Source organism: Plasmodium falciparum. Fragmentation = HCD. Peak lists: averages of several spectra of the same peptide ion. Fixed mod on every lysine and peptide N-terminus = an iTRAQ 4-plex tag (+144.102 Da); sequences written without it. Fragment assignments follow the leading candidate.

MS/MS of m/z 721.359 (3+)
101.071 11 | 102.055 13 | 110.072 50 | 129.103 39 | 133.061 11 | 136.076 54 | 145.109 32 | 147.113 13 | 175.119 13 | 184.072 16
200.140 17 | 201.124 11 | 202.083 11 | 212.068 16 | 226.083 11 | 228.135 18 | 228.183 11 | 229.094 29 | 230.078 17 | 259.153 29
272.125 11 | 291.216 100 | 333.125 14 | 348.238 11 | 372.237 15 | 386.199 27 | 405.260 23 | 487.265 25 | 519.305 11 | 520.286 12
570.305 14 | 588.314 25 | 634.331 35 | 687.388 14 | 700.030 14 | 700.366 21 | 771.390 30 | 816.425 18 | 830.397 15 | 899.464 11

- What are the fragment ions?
  y(1) at 291.216; y(3) at 520.286; y(4) at 634.331; y(5) at 771.390; y(5)(2+) at 386.199; b(1) at 259.153; b(2) at 372.237; b(3) at 487.265; b(4) at 588.314; b(5) at 687.388; b(6) at 816.425; b(4)-H2O at 570.305; b(7)-H2O at 899.464; precursor-CH4SO(3+) at 700.030; int TV at 201.124; int ND-CO at 202.083; int NN at 229.094; int ND at 230.078; imm(E) at 102.055; imm(H) at 110.072; whole tag at 145.109; precursor-CH4SO(3+) M+1 at 700.366

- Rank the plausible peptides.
  NIDTVETIDM[+15.9949]VHNNDK, 99%

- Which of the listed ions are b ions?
  b1, b2, b3, b4, b5 and b6.

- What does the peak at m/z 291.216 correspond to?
  The signal at m/z 291.216 is annotated y(1): the last residue (K), charge 1+.

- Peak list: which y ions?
  y1, y3, y4 and y5.